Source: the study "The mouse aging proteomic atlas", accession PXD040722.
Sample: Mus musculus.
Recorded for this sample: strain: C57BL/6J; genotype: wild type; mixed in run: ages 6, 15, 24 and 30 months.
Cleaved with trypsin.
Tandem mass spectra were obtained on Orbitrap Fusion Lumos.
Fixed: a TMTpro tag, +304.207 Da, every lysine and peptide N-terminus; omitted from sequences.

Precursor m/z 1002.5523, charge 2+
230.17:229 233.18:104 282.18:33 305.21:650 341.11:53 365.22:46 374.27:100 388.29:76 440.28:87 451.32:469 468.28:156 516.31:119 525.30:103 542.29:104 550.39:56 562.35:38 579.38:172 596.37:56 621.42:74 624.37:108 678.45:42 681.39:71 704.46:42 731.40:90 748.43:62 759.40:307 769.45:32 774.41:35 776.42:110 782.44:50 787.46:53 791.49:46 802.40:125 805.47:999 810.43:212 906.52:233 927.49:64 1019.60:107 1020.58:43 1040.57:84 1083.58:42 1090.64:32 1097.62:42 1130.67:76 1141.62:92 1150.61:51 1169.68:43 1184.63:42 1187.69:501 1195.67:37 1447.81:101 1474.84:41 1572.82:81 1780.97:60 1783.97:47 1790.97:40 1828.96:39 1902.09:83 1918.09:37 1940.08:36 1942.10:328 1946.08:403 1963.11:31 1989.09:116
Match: YGVGEPLESM[+15.9949]AVK (very high)
Mods: oxidation on M10 | Chemical formula: C77[13C]14H148N16[15N]4O27S | Theoretical neutral mass: 2003.0895 Da | Precursor error: +0.3 ppm | Intensity explained: 30% | Protein match: Titin (Ttn, A2ASS6) | Organism: Mus musculus | Precursor neutral mass: 2003.090 Da | Order not fixed by the main ion series: L7-M10
Annotation: cleaved tag at 305.21 | a1 at 440.28 | y1 at 451.32 | b1 at 468.28 | b2 at 525.30 | y2 at 550.39 | a3 at 596.37 | y3 at 621.42 | b3 at 624.37 | b4 at 681.39 | y4-CH4SO at 704.46 | y11-H2O++ at 731.40 | a5 at 782.44 | y5-CH4SO at 791.49 | b5 at 810.43 | y7 at 1097.62 | y8-CH4SO at 1130.67